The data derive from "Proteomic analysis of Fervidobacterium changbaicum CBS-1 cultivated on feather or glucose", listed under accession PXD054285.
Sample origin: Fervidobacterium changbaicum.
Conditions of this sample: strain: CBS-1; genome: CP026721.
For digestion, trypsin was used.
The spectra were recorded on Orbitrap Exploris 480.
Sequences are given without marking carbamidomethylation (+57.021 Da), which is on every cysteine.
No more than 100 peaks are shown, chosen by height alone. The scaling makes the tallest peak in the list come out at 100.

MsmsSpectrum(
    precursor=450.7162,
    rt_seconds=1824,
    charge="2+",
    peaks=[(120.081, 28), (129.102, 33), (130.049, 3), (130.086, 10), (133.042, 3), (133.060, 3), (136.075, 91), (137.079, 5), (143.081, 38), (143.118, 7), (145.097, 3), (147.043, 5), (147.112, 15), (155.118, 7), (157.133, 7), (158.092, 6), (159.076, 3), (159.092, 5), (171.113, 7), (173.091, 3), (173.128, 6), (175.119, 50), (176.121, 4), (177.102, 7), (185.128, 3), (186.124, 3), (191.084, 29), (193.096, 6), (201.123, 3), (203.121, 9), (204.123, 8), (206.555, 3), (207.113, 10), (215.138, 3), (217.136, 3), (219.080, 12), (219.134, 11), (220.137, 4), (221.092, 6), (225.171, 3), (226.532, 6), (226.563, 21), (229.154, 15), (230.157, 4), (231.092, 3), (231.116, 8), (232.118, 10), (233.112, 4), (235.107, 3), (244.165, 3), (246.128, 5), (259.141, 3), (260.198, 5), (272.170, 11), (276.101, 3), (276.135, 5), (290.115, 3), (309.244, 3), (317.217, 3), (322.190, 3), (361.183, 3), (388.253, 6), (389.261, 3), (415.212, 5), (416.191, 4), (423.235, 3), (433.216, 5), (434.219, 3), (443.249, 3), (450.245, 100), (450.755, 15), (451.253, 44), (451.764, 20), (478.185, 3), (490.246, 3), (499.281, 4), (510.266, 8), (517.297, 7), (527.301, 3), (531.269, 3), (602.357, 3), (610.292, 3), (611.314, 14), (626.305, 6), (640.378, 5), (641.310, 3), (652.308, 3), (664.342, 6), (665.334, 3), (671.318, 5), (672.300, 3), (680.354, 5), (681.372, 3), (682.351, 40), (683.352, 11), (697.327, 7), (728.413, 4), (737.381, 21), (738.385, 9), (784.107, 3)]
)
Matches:
1. SMATSFTR, probability 98%
Mass error: +0.8 ppm
Protein match: L-erythro-3,5-diaminohexanoate dehydrogenase (CBS1_00035, A0ABX5QPB2)
Residues: 291-298
Neutral mass: 899.418 Da
Termini: one end was not made by the enzyme
Stretches of unproven order: S1-M2, F6-T7
Peak labels: y1 (175.119) | y3 (423.235) | y4 (510.266) | y5 (611.314) | y6 (682.351) | b2 (219.080) | b3 (290.115) | y1-NH3 (158.092) | y2-NH3 (259.141) | y6-H2O (664.342) | a2 (191.084) | immonium F (120.081) | y1 13C (176.121) | y6 13C (683.352)